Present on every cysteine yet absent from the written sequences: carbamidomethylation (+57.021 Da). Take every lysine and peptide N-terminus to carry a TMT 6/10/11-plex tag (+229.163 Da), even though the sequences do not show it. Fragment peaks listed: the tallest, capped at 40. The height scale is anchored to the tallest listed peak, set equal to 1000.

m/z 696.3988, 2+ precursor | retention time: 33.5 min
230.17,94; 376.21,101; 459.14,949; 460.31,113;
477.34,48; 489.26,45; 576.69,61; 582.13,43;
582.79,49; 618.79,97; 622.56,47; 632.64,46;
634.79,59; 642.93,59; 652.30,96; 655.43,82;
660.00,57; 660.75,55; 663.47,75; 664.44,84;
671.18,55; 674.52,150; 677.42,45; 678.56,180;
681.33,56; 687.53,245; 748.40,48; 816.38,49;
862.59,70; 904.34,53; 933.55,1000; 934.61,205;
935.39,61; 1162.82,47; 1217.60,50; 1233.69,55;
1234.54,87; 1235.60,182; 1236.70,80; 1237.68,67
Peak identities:
mz,ion
376.21,y1 +K
477.34,y2 +T
677.42,y4 +TV
748.40,y5 +A
862.59,y6 +N
933.55,y7 +A
459.14,b3 +GGN[+0.9840]
816.38,b7
687.53,prec-H2O^2
934.61,y7 isotope
Likeliest peptide: GGN[+0.9840]ANATVTK
Estimated probability: 95%
Theoretical neutral mass: 1390.7822 Da
Intensity explained: 55%
Bond coverage: 7 of 9
Source protein: Ribosome production factor 2 homolog (RPF2, Q9H7B2)
Residues: 38-47
Protein's organism: Homo sapiens
Order not fixed by the main ion series: G1-N3

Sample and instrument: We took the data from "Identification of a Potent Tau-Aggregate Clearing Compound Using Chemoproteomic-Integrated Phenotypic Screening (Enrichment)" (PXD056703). Taxonomy: Homo sapiens. The sample: strain: SH-SY5Y; material: cell lysate; extract: streptavidin enrichment of probe-labelled proteins. For digestion, trypsin was used. The peptide ions were fragmented by CID; the mass spectrometer was Orbitrap Fusion Lumos. Fragment tolerance: 0.5 m/z.